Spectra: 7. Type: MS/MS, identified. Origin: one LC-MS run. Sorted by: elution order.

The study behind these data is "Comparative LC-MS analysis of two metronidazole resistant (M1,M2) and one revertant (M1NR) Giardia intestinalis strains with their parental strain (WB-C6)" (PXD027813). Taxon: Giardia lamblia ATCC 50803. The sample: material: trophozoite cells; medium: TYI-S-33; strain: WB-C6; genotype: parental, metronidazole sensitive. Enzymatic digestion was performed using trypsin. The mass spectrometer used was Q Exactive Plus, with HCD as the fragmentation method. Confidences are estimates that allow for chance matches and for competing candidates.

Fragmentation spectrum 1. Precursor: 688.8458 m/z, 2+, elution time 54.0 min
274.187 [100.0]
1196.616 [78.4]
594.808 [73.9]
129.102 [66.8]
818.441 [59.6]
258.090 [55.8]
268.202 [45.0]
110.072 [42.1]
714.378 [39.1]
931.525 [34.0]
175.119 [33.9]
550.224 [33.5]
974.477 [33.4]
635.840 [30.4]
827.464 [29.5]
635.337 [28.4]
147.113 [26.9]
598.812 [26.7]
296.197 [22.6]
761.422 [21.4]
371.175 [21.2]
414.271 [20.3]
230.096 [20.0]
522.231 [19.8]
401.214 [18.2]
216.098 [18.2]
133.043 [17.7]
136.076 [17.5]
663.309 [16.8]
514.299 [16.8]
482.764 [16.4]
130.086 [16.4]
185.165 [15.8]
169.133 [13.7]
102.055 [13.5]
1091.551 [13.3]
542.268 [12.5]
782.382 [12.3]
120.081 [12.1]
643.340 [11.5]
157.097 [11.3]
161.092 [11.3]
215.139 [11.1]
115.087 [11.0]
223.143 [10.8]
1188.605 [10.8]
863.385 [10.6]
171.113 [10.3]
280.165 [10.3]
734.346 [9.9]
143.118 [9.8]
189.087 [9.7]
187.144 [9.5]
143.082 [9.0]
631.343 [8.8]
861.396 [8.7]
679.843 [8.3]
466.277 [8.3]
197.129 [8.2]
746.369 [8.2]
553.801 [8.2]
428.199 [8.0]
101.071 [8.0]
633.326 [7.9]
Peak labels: 175.119: y1 +R | 401.214: y3 +PE | 514.299: y4 +L | 643.340: y5 +E | 714.378: y6 +A | 827.464: y7 +L | 482.764: y8 2+ +H | 633.326: y11 2+ +TEA | 550.224: b5 | 663.309: b6 +L | 734.346: b7 +A | 863.385: b8 +E | 522.231: a5 | 679.843: precursor-H2O 2+ | 101.071: Q immonium | 102.055: E immonium | 110.072: H immonium
Proposed peptide: [-17.0265]-QTEAHLAELPER
Conf.: very strong
Theoretical neutral mass: 1375.6732 Da; Share of listed intensity explained: 23%; From protein: asparagine--tRNA ligase (GL50803_0014375, A8BTB7)

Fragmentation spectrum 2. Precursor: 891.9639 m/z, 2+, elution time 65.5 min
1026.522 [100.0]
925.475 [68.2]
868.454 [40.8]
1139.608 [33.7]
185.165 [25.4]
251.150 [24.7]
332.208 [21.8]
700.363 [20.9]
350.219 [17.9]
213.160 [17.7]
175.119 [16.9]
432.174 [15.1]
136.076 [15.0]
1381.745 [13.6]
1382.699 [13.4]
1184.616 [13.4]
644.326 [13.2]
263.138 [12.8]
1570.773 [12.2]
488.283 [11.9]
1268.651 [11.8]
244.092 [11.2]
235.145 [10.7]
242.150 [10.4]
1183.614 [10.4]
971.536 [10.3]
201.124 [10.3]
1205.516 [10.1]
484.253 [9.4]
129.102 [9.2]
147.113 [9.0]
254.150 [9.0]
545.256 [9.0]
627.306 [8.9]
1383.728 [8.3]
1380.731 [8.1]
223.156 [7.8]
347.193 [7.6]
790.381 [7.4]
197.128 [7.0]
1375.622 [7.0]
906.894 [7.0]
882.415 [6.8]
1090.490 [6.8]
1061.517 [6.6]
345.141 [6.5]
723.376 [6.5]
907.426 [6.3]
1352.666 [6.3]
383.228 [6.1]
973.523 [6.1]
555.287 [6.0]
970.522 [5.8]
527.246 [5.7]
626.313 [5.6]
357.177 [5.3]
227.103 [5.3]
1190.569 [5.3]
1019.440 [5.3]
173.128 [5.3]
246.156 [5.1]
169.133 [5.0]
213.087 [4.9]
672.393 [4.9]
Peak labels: 175.119: y1 +R | 246.156: y2 +A | 488.283: y4 +EL | 700.363: y6 +PD | 868.454: y8 +PA | 925.475: y9 +G | 1026.522: y10 +T | 1139.608: y11 +I | 1268.651: y12 +E | 1382.699: y13 +N | 1570.773: y15 +ST | 213.160: b2 +VI | 644.326: b6 | 383.228: b4-H2O | 626.313: b6-H2O | 185.165: a2 | 173.128: int IS-CO | 201.124: int IS | 213.087: int PD | 244.092: int NE | 345.141: int TNE | 357.177: int NEI | 432.174: int STNE
Proposed peptide: VISTNEITGPAPDELAR
Conf.: very strong
Theoretical neutral mass: 1781.9159 Da; Share of listed intensity explained: 55%; From protein: Calmodulin (GL50803_0013652, A8BZH8)

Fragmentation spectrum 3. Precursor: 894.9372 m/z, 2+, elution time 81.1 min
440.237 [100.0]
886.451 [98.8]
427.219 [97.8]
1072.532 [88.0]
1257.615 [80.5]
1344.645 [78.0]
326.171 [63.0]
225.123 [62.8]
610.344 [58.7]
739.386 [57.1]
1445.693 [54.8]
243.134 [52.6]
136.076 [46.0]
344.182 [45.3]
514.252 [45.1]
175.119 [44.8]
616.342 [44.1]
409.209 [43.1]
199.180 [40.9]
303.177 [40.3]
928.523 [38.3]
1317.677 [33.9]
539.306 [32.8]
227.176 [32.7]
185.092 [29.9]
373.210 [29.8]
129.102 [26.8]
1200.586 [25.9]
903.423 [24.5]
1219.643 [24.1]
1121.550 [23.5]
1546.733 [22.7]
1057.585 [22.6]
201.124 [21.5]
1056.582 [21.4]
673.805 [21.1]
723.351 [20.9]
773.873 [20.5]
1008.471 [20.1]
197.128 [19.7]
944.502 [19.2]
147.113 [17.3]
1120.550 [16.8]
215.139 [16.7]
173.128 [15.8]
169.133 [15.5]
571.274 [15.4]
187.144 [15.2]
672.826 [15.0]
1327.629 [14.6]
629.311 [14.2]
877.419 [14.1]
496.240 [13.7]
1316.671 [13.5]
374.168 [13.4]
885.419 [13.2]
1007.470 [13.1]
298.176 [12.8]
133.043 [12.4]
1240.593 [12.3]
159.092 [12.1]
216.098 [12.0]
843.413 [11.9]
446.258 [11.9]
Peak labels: 175.119: y1 +R | 303.177: y2 +Q | 440.237: y3 +H | 539.306: y4 +V | 610.344: y5 +A | 739.386: y6 +E | 886.451: y7 +F | 1072.532: y8 +W | 1200.586: y9 +Q | 1257.615: y10 +G | 629.311: y10 2+ | 1344.645: y11 +S | 672.826: y11 2+ | 1445.693: y12 +T | 723.351: y12 2+ | 1546.733: y13 +T | 773.873: y13 2+ | 243.134: b2 +[+42.0106]-SI | 344.182: b3 +T | 903.423: b8 | 1240.593: y10-NH3 | 1327.629: y11-NH3 | 225.123: b2-H2O | 326.171: b3-H2O | 427.219: b4-H2O | 514.252: b5-H2O | 571.274: b6-H2O | 885.419: b8-H2O | 215.139: a2 | 374.168: int TSGQ | 159.092: W immonium
Proposed peptide: [+42.0106]-SITTSGQWFEAVHQR
Conf.: very strong
Theoretical neutral mass: 1787.8591 Da; Share of listed intensity explained: 64%; From protein: Ankyrin repeat protein 1 (GL50803_0011165, A8B823)

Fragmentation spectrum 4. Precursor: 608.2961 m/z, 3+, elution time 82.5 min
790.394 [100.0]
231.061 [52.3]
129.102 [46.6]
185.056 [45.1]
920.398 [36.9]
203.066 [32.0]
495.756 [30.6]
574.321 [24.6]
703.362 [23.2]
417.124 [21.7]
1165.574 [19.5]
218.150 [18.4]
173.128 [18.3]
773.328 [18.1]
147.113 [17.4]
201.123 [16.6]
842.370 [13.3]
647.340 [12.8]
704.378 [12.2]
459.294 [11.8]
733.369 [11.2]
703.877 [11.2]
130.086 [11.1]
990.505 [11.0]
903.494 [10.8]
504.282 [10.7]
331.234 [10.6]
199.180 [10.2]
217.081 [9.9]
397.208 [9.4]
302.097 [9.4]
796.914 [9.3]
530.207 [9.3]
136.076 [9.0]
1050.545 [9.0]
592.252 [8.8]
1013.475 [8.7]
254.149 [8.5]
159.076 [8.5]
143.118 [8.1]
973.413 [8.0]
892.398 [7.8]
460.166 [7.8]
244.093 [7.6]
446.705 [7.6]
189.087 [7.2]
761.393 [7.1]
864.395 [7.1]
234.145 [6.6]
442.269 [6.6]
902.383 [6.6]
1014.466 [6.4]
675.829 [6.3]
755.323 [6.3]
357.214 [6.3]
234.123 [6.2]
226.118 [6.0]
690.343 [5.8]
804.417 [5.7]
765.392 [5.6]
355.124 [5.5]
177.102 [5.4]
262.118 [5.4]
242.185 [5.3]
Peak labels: 147.113: y1 +K | 218.150: y2 +A | 331.234: y3 +L | 459.294: y4 +Q | 574.321: y5 +D | 703.362: y6 +E | 790.394: y7 +S | 1050.545: y9 +FL | 1165.574: y10 +D | 647.340: y11 2+ +K | 703.877: y12 2+ +I | 761.393: y13 2+ +D | 796.914: y14 2+ +A | 231.061: b2 +DD | 302.097: b3 +A | 417.124: b4 +D | 530.207: b5 +I | 773.328: b7 +KD | 920.398: b8 +F | 129.102: y1-H2O | 130.086: y1-NH3 | 201.123: y2-NH3 | 442.269: y4-NH3 | 755.323: b7-H2O | 902.383: b8-H2O | 203.066: a2 | 892.398: a8 | 189.087: int SE-CO | 217.081: int SE | 242.185: int IK | 244.093: int DQ | 357.214: int DIK | 460.166: int SEDQ | 504.282: int IKDF | 704.378: y12 2+ 13C
Proposed peptide: DDADIKDFLSEDQLAK
Conf.: very strong
Theoretical neutral mass: 1821.8632 Da; Share of listed intensity explained: 68%; From protein: pyruvate dehydrogenase (NADP(+)) (GL50803_00114609, E2RTZ1)

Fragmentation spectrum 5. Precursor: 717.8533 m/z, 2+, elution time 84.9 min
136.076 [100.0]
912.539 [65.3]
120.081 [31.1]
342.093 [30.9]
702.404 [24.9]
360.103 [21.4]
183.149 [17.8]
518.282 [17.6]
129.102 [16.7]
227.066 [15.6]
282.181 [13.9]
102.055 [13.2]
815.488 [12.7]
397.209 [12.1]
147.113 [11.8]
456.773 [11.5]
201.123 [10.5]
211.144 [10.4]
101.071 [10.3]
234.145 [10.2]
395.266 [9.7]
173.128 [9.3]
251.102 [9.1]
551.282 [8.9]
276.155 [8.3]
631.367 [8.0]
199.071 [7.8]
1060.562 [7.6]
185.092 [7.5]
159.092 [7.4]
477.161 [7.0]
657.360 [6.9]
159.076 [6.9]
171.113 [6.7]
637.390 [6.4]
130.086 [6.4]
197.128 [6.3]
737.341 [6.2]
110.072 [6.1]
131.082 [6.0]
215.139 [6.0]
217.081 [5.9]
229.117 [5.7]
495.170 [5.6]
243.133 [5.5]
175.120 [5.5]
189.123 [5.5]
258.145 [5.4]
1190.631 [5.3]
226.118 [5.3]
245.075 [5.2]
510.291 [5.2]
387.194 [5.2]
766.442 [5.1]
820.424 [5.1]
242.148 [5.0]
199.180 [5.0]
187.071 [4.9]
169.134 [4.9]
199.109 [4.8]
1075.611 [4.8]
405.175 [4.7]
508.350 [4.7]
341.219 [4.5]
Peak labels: 147.113: y1 +K | 276.155: y2 +E | 518.282: y4 +LE | 631.367: y5 +I | 702.404: y6 +A | 815.488: y7 +I | 912.539: y8 +P | 456.773: y8 2+ | 1075.611: y9 +Y | 1190.631: y10 +D | 245.075: b2 +ED | 360.103: b3 +D | 129.102: y1-H2O | 130.086: y1-NH3 | 258.145: y2-H2O | 227.066: b2-H2O | 342.093: b3-H2O | 102.055: a1 | 217.081: a2 | 183.149: int PI-CO | 211.144: int PI | 215.139: int LE-CO | 243.133: int LE | 282.181: int PIA | 395.266: int PIAI | 508.350: int PIAIL | 637.390: int PIAILE | 136.076: Y immonium
Proposed peptide: EDDYPIAILEEK
Conf.: very strong
Theoretical neutral mass: 1433.6926 Da; Share of listed intensity explained: 64%; From protein: Ankyrin repeat protein 3 (GL50803_0061564, A0A644EY11)

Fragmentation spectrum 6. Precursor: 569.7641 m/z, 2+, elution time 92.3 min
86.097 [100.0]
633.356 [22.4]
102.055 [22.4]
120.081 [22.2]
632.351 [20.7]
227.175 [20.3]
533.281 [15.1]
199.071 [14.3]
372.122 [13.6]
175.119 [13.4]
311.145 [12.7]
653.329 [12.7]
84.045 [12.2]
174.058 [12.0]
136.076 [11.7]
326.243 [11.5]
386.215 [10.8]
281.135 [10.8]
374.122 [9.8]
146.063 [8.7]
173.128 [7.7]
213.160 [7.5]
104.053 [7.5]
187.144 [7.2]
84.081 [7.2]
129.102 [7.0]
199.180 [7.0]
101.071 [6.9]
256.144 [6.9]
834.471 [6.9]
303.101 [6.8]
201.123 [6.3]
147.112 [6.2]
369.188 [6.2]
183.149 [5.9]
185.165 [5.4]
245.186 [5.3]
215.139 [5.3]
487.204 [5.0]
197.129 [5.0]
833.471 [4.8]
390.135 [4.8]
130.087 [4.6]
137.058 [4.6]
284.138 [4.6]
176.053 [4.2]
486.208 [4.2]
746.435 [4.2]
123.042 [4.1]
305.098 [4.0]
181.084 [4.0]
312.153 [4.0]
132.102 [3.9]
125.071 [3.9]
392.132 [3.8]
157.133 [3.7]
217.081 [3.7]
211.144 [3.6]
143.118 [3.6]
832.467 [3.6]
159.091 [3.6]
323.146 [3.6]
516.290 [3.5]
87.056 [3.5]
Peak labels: 147.112: y1 +K | 653.329: y5 | 129.102: y1-H2O | 130.087: y1-NH3 | 84.081: K-NH3 immonium | 120.081: F immonium | 159.091: W immonium
Proposed peptide: SDPWPDFFK
Conf.: strong
Theoretical neutral mass: 1137.5131 Da; Share of listed intensity explained: 11%; From protein: Uncharacterized protein (GL50803_00114498, A8BZ69)

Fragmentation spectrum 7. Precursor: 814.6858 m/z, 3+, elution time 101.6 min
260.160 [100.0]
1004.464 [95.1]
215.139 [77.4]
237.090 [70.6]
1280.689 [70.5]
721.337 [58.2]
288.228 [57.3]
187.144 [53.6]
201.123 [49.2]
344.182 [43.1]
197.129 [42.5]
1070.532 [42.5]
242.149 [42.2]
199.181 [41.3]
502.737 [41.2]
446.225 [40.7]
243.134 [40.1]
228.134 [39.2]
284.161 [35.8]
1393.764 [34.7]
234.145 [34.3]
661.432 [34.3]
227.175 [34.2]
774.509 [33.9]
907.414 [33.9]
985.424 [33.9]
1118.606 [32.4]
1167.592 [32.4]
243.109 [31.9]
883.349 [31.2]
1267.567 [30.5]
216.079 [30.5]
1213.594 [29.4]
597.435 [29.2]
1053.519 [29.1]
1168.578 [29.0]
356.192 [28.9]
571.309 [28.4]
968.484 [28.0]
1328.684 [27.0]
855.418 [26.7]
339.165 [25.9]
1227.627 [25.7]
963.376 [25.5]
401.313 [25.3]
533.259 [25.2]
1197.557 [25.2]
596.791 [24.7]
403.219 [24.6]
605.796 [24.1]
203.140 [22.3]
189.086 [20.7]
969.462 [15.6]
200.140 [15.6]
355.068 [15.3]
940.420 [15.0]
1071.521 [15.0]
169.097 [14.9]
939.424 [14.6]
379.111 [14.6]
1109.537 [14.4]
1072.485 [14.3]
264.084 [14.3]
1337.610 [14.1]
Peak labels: 234.145: y2 +SK | 446.225: y4 +PD | 533.259: y5 +S | 721.337: y7 +ST | 907.414: y8 +W | 1004.464: y9 +P | 502.737: y9 2+ | 1337.610: y12 +AFD | 963.376: b10
Proposed peptide: ASETDAMDAAAAAFDPWSTSPDSK
Conf.: strong
Theoretical neutral mass: 2441.0329 Da; Share of listed intensity explained: 17%; From protein: NPL4-like protein (GL50803_0094658, A8BFH7)